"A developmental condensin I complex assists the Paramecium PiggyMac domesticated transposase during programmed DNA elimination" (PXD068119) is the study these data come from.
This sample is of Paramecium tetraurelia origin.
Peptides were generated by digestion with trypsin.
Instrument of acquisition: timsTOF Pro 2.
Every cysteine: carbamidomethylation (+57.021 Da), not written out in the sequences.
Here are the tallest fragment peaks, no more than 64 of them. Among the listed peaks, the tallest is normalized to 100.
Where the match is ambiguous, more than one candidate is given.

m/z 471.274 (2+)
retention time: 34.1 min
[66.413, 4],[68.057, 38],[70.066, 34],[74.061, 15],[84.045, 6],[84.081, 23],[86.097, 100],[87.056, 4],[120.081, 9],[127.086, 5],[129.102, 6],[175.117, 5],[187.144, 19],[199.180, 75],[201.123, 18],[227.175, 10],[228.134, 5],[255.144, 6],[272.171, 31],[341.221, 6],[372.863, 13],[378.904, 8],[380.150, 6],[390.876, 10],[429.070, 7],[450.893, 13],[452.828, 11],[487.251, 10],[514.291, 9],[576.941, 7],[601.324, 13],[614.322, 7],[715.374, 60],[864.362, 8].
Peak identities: immonium P 70.066, immonium E-H2O 84.045, immonium L/I 86.097, immonium N 87.056, y(1) 175.117, a(2) 199.180, internal-SI 201.123, b(2) 227.175, internal-LN 228.134, y(2)-NH3 255.144, y(2) 272.171, b(3) 341.221, y(4) 514.291, y(5) 601.324, y(6) 715.374
Possible identities:
#1 LLNSIEPR, probability 98%
Elemental formula: C41H72N12O13
Intensity explained: 64%
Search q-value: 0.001
Protein match: Calponin-homology (CH) domain-containing protein (GSPATT00019178001, A0DPM9)
Location: 444-451
Organism: Paramecium tetraurelia